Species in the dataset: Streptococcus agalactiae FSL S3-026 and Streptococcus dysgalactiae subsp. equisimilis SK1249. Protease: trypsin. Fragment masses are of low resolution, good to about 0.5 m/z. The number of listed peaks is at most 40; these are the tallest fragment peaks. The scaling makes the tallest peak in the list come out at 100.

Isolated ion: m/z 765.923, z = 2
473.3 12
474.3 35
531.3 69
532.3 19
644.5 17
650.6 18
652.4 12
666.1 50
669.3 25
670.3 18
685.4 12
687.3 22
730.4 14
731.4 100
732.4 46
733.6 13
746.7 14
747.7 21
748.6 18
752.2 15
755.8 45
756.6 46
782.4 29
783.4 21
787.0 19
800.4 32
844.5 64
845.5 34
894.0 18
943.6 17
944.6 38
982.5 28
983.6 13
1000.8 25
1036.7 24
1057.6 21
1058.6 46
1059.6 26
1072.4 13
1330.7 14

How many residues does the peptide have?
It contains 15 residues.

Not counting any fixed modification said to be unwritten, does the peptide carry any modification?
None to report.

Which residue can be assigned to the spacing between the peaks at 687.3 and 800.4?
It works out to 113.1, which fits leucine or isoleucine (L/I) (residue mass 113.1).

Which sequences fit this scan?
SISNADVISIGDVLK
Estimated confidence: 0.99

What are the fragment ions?
b5 473.3, y4 474.3, y5 531.3, y5 isotope 532.3, y6 644.5, y13^2+ 666.1, b7-H2O 669.3, b7 687.3, y7 731.4, y7 isotope 732.4, parent-H2O^2+ 756.6, b8-H2O 782.4, b8 800.4, y8 844.5, y8 isotope 845.5, y9 943.6, b10-H2O 982.5, b10-H2O isotope 983.6, b11 1057.6, y10 1058.6, y10 isotope 1059.6, y13 1330.7

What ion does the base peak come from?
For m/z 731.4, the assignment is y7: the last 7 residues (SIGDVLK), charge 1+.